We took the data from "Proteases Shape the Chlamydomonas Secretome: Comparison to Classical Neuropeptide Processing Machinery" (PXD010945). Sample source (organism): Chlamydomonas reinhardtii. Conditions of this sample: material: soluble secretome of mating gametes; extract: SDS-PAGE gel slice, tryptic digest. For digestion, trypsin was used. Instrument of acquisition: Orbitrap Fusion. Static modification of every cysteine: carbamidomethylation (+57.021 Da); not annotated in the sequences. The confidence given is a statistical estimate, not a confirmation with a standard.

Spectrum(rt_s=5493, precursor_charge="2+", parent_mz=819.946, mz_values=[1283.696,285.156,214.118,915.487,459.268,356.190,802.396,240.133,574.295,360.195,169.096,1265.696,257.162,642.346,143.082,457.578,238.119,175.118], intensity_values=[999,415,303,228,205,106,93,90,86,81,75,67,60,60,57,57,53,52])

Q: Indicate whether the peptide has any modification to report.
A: None to report.

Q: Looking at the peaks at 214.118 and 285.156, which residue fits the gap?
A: Gap: 71.038 | Match: alanine (A) | Residue mass: 71.037

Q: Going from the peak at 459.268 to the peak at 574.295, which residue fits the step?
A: Observed difference: 115.027. Matching residue: aspartate (D). Residue mass: 115.027.

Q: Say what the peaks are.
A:
m/z 143.082: b2
m/z 169.096: internal AP
m/z 175.118: y1
m/z 214.118: b3
m/z 240.133: internal AAP
m/z 257.162: a4
m/z 285.156: b4
m/z 356.190: b5
m/z 360.195: y3
m/z 459.268: y4
m/z 574.295: y5
m/z 642.346: y12++
m/z 802.396: y7
m/z 915.487: y8
m/z 1265.696: y12-H2O
m/z 1283.696: y12

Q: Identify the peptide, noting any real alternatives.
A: AAAAAPGTLLEVDVGQR
Certainty: secure
Competing matches: nothing close